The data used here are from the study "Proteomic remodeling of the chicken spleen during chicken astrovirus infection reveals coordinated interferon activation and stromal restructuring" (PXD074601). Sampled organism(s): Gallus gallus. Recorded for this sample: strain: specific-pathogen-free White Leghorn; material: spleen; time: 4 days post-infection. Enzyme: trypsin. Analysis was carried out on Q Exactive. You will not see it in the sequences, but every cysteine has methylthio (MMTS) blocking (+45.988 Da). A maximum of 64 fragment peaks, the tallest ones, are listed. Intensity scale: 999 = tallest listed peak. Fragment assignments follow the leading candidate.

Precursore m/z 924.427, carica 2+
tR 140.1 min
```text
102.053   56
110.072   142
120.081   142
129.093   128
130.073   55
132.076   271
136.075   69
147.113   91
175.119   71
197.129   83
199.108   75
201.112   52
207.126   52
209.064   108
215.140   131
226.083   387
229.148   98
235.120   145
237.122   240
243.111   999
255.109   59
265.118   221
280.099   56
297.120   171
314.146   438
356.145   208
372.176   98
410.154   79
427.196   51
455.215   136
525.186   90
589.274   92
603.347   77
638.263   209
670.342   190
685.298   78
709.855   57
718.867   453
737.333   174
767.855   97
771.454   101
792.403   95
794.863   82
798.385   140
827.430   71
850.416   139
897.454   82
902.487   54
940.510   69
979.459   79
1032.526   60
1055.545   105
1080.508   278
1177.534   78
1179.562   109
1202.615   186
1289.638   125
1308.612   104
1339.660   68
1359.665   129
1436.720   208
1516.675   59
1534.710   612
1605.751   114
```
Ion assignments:
147.113,y1 +K
410.154,y3 +NC
638.263,y5 +LD
737.333,y6 +V
850.416,y7 +L
979.459,y8 +E
1080.508,y9 +T
1179.562,y10 +V
1308.612,y11 +E
1534.710,y13 +PE
767.855,y13^2+
1605.751,y14 +A
243.111,b2 +NQ
314.146,b3 +A
794.863,y14-NH3^2+
226.083,b2-NH3
297.120,b3-NH3
356.145,internal PEE
455.215,internal PEEV
Peptide: NQAPEEVTELVLDNCK (99%)
Modified residues: only the fixed ones
Elemental formula: C76H126N20O29S2
Measured neutral mass: 1846.839 Da